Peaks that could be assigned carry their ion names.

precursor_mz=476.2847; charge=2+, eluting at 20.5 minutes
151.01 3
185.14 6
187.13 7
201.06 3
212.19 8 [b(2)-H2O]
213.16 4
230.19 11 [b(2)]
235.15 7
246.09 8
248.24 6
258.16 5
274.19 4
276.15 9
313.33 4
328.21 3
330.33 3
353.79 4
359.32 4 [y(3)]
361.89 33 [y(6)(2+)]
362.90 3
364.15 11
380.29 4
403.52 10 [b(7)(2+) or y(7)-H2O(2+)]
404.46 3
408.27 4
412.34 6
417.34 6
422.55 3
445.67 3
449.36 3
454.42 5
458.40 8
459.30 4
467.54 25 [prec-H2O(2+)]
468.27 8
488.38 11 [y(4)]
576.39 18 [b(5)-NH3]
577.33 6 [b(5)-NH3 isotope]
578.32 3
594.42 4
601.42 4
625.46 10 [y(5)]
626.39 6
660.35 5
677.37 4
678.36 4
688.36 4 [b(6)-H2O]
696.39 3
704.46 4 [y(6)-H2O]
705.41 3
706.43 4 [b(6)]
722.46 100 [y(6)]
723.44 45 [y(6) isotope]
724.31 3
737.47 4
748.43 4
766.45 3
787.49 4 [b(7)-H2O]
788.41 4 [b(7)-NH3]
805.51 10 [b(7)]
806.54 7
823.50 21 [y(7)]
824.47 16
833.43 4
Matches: {"KTPHEIVK": "near certain"}
Chemical formula: C43H74N12O12
Error: -0.1 ppm
Order taken from the database: none

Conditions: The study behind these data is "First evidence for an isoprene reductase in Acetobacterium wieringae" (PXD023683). Sample details: organism: enrichment culture (Acetobacterium wieringae and Comamonas sp.); material: cells; medium: H2/bicarbonate minimal medium; treatment: no isoprene; time: 10 days. Proteins were cut into peptides with trypsin. The measurements used Orbitrap Fusion Lumos as the mass spectrometer and HCD for fragmentation. Fragments were measured at unit resolution, so match them within 0.5 m/z.